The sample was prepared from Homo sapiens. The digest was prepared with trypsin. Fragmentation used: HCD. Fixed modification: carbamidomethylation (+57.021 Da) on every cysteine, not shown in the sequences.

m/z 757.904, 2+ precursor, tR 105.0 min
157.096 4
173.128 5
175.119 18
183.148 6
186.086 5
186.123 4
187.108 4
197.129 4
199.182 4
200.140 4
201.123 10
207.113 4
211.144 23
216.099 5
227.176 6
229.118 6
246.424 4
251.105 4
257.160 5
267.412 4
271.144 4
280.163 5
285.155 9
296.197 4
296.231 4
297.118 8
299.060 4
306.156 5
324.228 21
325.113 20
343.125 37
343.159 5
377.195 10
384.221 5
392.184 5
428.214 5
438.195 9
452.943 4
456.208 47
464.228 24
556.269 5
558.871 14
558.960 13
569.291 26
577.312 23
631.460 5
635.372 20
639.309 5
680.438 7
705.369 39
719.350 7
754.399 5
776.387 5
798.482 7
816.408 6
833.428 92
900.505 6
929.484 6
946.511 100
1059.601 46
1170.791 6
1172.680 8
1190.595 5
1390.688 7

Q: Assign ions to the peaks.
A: 175.119 (y1 +R), 306.156 (y2 +M), 377.195 (y3 +A), 464.228 (y4 +S), 577.312 (y5 +I), 705.369 (y6 +Q), 833.428 (y7 +Q), 946.511 (y8 +L), 1059.601 (y9 +L), 1172.680 (y10 +L), 635.372 (y11++ +P), 343.125 (b3 +[+43.0058]-DSP), 456.208 (b4 +L), 569.291 (b5 +L), 816.408 (y7-NH3), 929.484 (y8-NH3), 325.113 (b3-H2O), 438.195 (b4-H2O), 428.214 (a4), 173.128 (IS-CO internal), 183.148 (PL-CO internal), 201.123 (IS internal), 211.144 (PL internal), 227.176 (LL internal), 324.228 (PLL internal)

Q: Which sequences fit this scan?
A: [+43.0058]-DSPLLLQQISAMR - secure

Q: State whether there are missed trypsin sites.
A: Missed cleavages: none.

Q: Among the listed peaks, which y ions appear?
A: y1, y2, y3, y4, y5, y6, y7, y8, y9, y10 and y11.

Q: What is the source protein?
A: Dynactin subunit 1 (DCTN1, Q14203), residues 1089 to 1101.